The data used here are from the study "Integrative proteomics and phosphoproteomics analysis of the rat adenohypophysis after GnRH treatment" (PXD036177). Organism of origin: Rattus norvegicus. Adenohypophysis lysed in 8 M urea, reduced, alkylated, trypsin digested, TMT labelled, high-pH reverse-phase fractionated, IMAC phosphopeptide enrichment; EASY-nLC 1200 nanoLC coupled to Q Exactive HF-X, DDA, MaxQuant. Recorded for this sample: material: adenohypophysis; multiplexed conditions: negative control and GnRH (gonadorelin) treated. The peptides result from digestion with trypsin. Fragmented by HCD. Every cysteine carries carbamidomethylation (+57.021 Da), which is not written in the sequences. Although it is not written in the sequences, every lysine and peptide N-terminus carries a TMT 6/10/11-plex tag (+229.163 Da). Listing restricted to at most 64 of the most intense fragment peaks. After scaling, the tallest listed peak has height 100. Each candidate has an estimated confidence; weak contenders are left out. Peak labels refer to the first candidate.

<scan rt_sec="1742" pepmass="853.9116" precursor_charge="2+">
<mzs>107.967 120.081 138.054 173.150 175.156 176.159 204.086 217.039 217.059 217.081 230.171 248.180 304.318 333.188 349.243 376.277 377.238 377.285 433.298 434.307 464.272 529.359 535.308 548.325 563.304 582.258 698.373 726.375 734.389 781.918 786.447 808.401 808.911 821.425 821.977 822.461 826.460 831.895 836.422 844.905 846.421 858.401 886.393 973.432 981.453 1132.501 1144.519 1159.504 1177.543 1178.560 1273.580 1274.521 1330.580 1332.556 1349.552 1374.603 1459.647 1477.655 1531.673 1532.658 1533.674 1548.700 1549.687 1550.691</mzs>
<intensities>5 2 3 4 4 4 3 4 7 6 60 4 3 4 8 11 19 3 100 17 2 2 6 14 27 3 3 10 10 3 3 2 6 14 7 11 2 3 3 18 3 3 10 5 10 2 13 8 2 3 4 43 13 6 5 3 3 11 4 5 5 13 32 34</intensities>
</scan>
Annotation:
120.081  imm. F
230.171  whole tag
349.243  a(1)
376.277  y(1)
377.238  b(1)
433.298  y(2)
535.308  a(3)
548.325  y(3)
563.304  b(3)
734.389  y(5)
821.425  y(6)
844.905  prec-H2O++
858.401  a(5)
886.393  b(5)
973.432  b(6)
981.453  y(7)
1144.519  y(8)
1159.504  b(8)
1274.521  b(9)
1330.580  y(10)
Candidate: FGEYCSGEDGK
ID confidence: 99%
Chemical formula: C68[13C]8H113N15[15N]2O25S
Backbone bonds with an ion: 8 of 10
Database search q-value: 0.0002
Taxon: Rattus norvegicus
Neutral mass: 1705.809 Da